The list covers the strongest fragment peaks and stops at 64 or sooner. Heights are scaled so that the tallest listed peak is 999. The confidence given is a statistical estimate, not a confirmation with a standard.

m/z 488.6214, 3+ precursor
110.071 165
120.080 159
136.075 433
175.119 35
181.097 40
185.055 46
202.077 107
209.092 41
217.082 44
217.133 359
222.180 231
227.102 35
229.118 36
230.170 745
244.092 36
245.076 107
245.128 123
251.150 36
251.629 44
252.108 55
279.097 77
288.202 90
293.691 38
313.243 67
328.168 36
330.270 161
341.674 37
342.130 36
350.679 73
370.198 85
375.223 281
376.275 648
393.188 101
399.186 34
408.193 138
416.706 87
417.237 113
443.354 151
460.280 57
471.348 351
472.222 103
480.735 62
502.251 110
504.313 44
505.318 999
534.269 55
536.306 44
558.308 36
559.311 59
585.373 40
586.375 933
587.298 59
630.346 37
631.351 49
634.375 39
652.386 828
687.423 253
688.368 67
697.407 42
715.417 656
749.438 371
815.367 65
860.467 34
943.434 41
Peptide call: K(+229.16)IDEPFEK(+229.16)
Certainty: 0.85
Lower-ranked matches: (+229.16)-KIDEPFEK(+229.16), 0.05
Modified residues: a TMT 6/10/11-plex tag on K1 and a TMT 6/10/11-plex tag on K8
Molecular formula: C62[13C]8H112N12[15N]2O19
Calculated mass: 1462.8437 Da
Error: -0.9 ppm
Share of listed intensity explained: 71%
Bond coverage: 6 of 7
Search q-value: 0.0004
Identified fragments (first sequence):
Imm-F 120.080
int. EP-18 209.092
int. DE-28 217.082
int. PF-28 217.133
int. EP 227.102
int. ID 229.118
whole tag 230.170
int. DE 245.076
int. PF 245.128
b3^2 293.691
a1 330.270
int. DEP 342.130
y4^2 375.223
y1 376.275
a2 443.354
b2 471.348
y2 505.318
b3 586.375
y3-18 634.375
y3 652.386
a4 687.423
b4-18 697.407
b4 715.417
y4 749.438
y5-18 860.467

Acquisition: The sample was sourced from Chryseobacterium sp. P567. Conditions of this sample: strain: WX1; material: cells; time: 24 h; medium: doxycycline degradation medium. Digestion of the proteins employed trypsin. MS/MS on Orbitrap Exploris 480, fragmentation by HCD.